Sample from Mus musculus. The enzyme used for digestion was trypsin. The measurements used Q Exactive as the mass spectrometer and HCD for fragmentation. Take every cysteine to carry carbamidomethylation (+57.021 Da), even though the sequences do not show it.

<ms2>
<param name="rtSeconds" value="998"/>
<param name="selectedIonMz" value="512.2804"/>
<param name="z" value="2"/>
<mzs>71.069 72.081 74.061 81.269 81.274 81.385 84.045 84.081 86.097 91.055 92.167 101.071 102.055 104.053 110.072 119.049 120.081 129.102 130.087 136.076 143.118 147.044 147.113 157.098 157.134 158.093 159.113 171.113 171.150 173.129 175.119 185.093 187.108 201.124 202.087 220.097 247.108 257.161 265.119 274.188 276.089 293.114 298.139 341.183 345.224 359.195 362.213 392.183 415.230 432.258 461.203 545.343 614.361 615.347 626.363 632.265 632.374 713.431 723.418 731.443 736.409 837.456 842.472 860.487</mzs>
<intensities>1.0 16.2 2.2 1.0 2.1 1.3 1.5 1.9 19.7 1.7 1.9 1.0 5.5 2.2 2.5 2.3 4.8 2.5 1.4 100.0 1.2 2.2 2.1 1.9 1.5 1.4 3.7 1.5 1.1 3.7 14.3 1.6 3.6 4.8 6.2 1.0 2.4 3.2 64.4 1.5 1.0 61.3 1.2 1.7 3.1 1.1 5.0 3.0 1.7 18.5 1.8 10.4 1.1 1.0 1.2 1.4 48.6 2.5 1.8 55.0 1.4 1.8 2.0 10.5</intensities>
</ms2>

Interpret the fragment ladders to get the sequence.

The precursor ion at m/z 512.2804 carries charge 2+, so its neutral mass is 1022.546 Da.

Start at 19.018 (water plus a proton) and follow the y series from the C-terminus:
y1 175.119: +156.101 = R
y2 274.188: +99.069 = V
y3 345.224: +71.036 = A
y4 432.258: +87.034 = S
y5 545.343: +113.085 = L/I
y6 632.374: +87.031 = S
y7 731.443: +99.069 = V
y8 860.487: +129.044 = E
MH+ - last y ion: 163.07 = Y

Reading the b ions from the N-terminus, with a proton (1.007) as the start:
b2 293.114: +292.107 = tentatively E + Y, order unknown
b3 392.183: +99.069 = V

We match the spectrum to YEVSISAVR, calculated mass 1022.540 Da. The masses do not tell L from I, so that choice is not read from the ladders.

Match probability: 0.99
Peak annotations: 175.119 y1 | 274.188 y2 | 345.224 y3 | 432.258 y4 | 545.343 y5 | 632.374 y6 | 731.443 y7 | 860.487 y8 | 293.114 b2 | 392.183 b3 | 158.093 y1-NH3 | 257.161 y2-NH3 | 415.230 y4-NH3 | 614.361 y6-H2O | 615.347 y6-NH3 | 713.431 y7-H2O | 842.472 y8-H2O | 461.203 b4-H2O | 265.119 a2 | 143.118 int(AV-CO) | 159.113 int(VS-CO) | 171.113 int(AV) | 173.129 int(SI-CO) | 187.108 int(VS) | 201.124 int(SI) | 359.195 int(SISA) | 72.081 imm(V) | 84.045 imm(E-H2O) | 86.097 imm(L/I) | 102.055 imm(E) | 136.076 imm(Y)